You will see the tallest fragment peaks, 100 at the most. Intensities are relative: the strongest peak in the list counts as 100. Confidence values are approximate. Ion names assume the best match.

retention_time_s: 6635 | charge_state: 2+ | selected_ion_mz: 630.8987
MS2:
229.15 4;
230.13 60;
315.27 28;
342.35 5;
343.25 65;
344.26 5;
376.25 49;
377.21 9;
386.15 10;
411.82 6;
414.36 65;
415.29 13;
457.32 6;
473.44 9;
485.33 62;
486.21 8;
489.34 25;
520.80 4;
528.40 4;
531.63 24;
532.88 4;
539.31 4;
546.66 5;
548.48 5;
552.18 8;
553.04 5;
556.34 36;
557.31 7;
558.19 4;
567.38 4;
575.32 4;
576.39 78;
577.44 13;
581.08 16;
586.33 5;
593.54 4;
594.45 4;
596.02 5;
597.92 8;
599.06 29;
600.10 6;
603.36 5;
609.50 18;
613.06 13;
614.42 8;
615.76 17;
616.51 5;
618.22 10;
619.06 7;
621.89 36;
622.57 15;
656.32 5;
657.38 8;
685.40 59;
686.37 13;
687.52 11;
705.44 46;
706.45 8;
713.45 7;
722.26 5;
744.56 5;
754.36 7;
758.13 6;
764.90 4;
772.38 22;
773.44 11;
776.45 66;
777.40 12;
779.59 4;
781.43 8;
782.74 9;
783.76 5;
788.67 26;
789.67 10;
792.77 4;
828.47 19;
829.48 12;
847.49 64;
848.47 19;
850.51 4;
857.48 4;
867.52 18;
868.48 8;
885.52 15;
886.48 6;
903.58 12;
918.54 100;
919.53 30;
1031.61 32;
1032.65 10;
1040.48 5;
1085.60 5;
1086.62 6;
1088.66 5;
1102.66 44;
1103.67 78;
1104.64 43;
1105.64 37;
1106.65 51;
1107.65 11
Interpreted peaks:
315.27	a1
343.25	b1
376.25	y1
377.21	y1 13C
414.36	b2
415.29	b2 13C
457.32	a3
485.33	b3
486.21	b3 13C
489.34	y2
528.40	a4
556.34	b4
557.31	b4 13C
576.39	y3
577.44	y3 13C
621.89	precursor-H2O^2
657.38	a5
685.40	b5
686.37	b5 13C
705.44	y4
706.45	y4 13C
754.36	b6-H2O
772.38	b6
773.44	b6 13C
776.45	y5
777.40	y5 13C
847.49	y6
848.47	y6 13C
857.48	a7
867.52	b7-H2O
868.48	b7-H2O 13C
885.52	b7
886.48	b7 13C
918.54	y7
919.53	y7 13C
Candidate peptides:
1. [TMT6plex]-LAAAESLK[TMT6plex] (99%)
Calculated mass: 1259.7855 Da
Explained intensity: 55%
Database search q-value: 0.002
Protein's organism: Mus musculus
Observed mass: 1259.783 Da
Order taken from the database: none

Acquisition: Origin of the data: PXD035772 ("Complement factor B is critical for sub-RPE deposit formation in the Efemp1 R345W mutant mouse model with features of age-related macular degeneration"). Organism of origin: Mus musculus. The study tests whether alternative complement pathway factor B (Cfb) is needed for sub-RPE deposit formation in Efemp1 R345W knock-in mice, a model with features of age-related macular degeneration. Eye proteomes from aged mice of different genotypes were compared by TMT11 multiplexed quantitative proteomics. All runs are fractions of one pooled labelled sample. Peptides were generated by digestion with trypsin. The mass spectrometer used was Orbitrap Fusion Lumos, with CID as the fragmentation method. MS2 resolution: low (0.5 m/z tolerance).